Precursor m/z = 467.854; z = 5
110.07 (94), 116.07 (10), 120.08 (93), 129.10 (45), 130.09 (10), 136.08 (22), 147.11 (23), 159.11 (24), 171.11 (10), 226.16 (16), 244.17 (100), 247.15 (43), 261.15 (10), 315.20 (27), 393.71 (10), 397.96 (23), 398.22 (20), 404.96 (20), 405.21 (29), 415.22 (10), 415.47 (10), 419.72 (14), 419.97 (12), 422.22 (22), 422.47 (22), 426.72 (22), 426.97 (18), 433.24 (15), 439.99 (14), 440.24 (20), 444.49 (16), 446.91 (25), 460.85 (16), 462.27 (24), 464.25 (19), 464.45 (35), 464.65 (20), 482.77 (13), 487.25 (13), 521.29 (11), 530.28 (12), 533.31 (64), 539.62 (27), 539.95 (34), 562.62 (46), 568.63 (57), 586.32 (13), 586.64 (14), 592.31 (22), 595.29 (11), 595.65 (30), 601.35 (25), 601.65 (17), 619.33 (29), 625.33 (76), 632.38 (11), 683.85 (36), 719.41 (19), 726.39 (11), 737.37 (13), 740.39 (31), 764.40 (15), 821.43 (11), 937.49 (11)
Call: VRQHTDKVDC[+71.0371]LLHSVAFAPK
Posterior probability: 0.70
Also possible: another sequence or form 0.30
Observed mass: 2334.234 Da
Peak assignments: 110.07 (imm(H)); 120.08 (b2-NH3^2); 129.10 (y1-H2O); 130.09 (y1-NH3); 147.11 (y1); 171.11 (internal-VA); 226.16 (y2-H2O); 244.17 (y2); 261.15 (b4^2); 315.20 (y3); 405.21 (internal-SVAF); 433.24 (b7^2); 462.27 (y4); 464.25 (p-H2O^5); 464.45 (p-NH3^5); 464.65 (p-NH3^5 iso1); 482.77 (b8^2); 521.29 (b4); 533.31 (y5); 539.62 (b13^3); 539.95 (b13^3 iso1); 568.63 (b14^3); 601.65 (b15^3); 625.33 (b16^3); 632.38 (y6); 683.85 (b11^2); 719.41 (y7); 737.37 (b6); 740.39 (b12^2); 937.49 (b16^2)

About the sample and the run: Material from Akkermansia muciniphila ATCC BAA-835 was analysed. Cleavage enzyme: trypsin. Measured on Orbitrap Exploris 480 (HCD).